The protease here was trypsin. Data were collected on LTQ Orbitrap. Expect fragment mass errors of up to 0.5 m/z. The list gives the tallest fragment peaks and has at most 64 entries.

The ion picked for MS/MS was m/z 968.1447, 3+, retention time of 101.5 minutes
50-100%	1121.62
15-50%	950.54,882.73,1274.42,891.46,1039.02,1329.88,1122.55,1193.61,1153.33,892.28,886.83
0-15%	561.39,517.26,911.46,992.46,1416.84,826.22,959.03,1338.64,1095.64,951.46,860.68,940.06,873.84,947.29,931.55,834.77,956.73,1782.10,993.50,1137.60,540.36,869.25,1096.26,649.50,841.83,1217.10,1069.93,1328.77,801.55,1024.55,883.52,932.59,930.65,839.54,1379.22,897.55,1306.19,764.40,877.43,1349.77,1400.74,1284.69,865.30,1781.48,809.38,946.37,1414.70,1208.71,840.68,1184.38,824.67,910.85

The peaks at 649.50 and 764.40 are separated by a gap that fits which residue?
The interval measures 114.90 and matches aspartate (D), residue mass 115.03.

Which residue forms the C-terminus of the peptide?
Lysine, symbol K.

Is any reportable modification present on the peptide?
No reportable modification.

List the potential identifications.
LNQNQDISQLFHDEVPLFDNSITSK (prob. 99%)

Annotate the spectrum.
517.26 (y5-H2O) | 561.39 (y10²⁺) | 649.50 (y6) | 764.40 (y7) | 801.55 (y14²⁺) | 809.38 (b7-NH3) | 826.22 (b7) | 841.83 (b14²⁺) | 882.73 (b15-H2O²⁺) | 891.46 (b15²⁺) | 911.46 (y8) | 930.65 (y24³⁺) | 940.06 (b16²⁺) | 1039.02 (y18²⁺) | 1069.93 (b18²⁺) | 1095.64 (y19²⁺) | 1121.62 (y10) | 1122.55 (y10 M+1) | 1137.60 (b10-NH3) | 1153.33 (y20²⁺) | 1217.10 (y21²⁺) | 1274.42 (y22²⁺) | 1338.64 (y23²⁺) | 1349.77 (y12) | 1782.10 (b15)

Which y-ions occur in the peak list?
y6, y7, y8, y10, y12, y14, y18, y19, y20, y21, y22, y23 and y24.

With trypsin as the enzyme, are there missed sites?
No missed sites.

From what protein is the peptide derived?
Vacuolar protein sorting-associated protein 28 (VPS28, Q02767), residues 8 to 32.